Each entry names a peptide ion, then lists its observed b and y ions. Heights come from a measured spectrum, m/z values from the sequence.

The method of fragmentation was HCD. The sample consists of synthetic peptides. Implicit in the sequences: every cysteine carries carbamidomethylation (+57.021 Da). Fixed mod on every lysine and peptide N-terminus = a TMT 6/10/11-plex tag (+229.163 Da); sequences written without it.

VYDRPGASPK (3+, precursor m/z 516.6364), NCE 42
(237.168, 190)(y2^2) (316.202, 120)(y4^2)
(329.239, 360)(b1) (376.276, 519)(y1)
(382.219, 230)(b4^2) (393.240, 90)(y6^2)
(459.256, 50)(b6^2) (471.290, 370)(y7^2)
(473.328, 999)(y2) (492.302, 230)(b2)
(494.774, 40)(b7^2) (538.290, 40)(b8^2)
(560.361, 290)(y3) (607.329, 539)(b3)
(610.335, 240)(y9^2) (631.398, 120)(y4)
(763.430, 40)(b4) (785.472, 490)(y6)

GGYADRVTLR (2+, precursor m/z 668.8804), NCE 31
(175.119, 529)(y1) (287.192, 40)(b1)
(288.203, 50)(y2) (389.251, 40)(y3)
(425.224, 40)(b6^2) (488.319, 160)(y4)
(507.276, 40)(b3) (525.282, 40)(b8^2)
(525.788, 30)(y9^2) (578.314, 40)(b4)
(581.825, 280)(b9^2) (644.420, 649)(y5)
(693.341, 999)(b5) (849.442, 40)(b6)
(1049.558, 30)(b8) (1050.569, 30)(y9)
(1162.642, 300)(b9)

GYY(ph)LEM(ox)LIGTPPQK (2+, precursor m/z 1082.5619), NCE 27
(287.192, 30)(b1) (376.276, 130)(y1)
(450.255, 30)(b2) (504.334, 20)(y2)
(601.387, 70)(y3) (693.285, 30)(b3)
(698.440, 999)(y4) (799.488, 80)(y5)
(806.369, 30)(b4) (856.509, 320)(y6)
(935.411, 90)(b5) (969.593, 80)(y7)
(1195.531, 80)(b7) (1229.713, 30)(y9)
(1308.615, 180)(b8) (1365.636, 40)(b9)
(1466.684, 120)(b10)

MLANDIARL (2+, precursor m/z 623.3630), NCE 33
(132.102, 20)(y1) (288.203, 40)(y2)
(359.240, 220)(y3) (361.211, 360)(b1)
(472.324, 999)(y4) (474.295, 210)(b2)
(545.332, 130)(b3) (557.816, 450)(b8^2)
(587.351, 30)(y5) (659.375, 80)(b4)
(701.394, 50)(y6) (772.431, 130)(y7)
(774.402, 789)(b5) (885.515, 150)(y8)
(887.486, 110)(b6) (958.523, 80)(b7)

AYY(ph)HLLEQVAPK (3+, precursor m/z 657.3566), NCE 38
(237.168, 50)(y2^2) (301.207, 30)(b1)
(376.276, 260)(y1) (422.683, 999)(b4^2)
(464.271, 50)(b2) (473.328, 859)(y2)
(479.225, 420)(b5^2) (535.767, 170)(b6^2)
(544.366, 340)(y3) (600.289, 210)(b7^2)
(643.434, 110)(y4) (664.318, 140)(b8^2)
(707.300, 80)(b3) (713.852, 10)(b9^2)
(771.493, 40)(y5) (844.359, 160)(b4)
(900.535, 60)(y6) (957.443, 30)(b5)
(1013.619, 20)(y7) (1070.527, 20)(b6)
(1199.570, 10)(b7)

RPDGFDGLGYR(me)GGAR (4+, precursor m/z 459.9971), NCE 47
(175.119, 569)(y1) (193.639, 150)(b1^2)
(242.166, 50)(b2^2) (246.156, 40)(y2)
(265.662, 30)(y5^2) (299.679, 999)(b3^2)
(303.178, 130)(y3) (328.190, 90)(b4^2)
(347.193, 40)(y6^2) (360.199, 729)(y4)
(375.704, 130)(y7^2) (386.271, 60)(b1)
(401.724, 90)(b5^2) (432.246, 30)(y8^2)
(459.238, 769)(b6^2) (460.757, 599)(y9^2)
(483.324, 50)(b2) (487.748, 450)(b7^2)
(518.270, 140)(y10^2) (544.290, 50)(b8^2)
(572.801, 130)(b9^2) (598.351, 70)(b3)
(620.315, 120)(y12^2) (677.829, 40)(y13^2)
(917.468, 70)(b6) (974.489, 90)(b7)